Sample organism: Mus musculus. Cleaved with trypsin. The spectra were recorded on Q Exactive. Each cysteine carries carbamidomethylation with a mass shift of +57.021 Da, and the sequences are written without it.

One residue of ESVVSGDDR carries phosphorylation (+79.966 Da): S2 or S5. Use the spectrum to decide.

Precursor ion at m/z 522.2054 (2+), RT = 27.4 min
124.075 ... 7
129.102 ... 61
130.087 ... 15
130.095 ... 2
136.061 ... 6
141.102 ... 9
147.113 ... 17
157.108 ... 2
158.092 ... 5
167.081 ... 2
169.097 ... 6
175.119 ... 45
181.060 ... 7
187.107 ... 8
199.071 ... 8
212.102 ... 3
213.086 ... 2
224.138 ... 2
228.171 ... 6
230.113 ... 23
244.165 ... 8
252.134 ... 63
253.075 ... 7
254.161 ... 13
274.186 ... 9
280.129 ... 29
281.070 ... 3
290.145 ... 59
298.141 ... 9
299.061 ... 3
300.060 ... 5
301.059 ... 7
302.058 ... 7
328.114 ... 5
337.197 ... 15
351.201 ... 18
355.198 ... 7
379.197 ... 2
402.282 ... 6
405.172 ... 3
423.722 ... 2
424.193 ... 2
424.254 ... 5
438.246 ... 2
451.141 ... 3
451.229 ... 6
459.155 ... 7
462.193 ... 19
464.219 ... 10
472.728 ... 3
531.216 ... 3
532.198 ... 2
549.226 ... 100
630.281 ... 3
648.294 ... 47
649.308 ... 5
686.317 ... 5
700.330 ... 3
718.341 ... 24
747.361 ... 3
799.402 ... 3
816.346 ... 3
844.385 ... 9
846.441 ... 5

When tested against y5 at 549.226, y6 at 648.294 and y7 at 747.361, the placement at S2 holds and the placement at S5 does not. Assigned site S2: ES[Phospho]VVSGDDR.

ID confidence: 99%
Peaks accounted for: 157.108 y1-H2O, 158.092 y1-NH3, 175.119 y1, 199.071 b2-H3PO4, 290.145 y2, 298.141 b3-H3PO4, 405.172 y3, 462.193 y4, 531.216 y5-H2O, 532.198 y5-NH3, 549.226 y5, 630.281 y6-H2O, 648.294 y6, 747.361 y7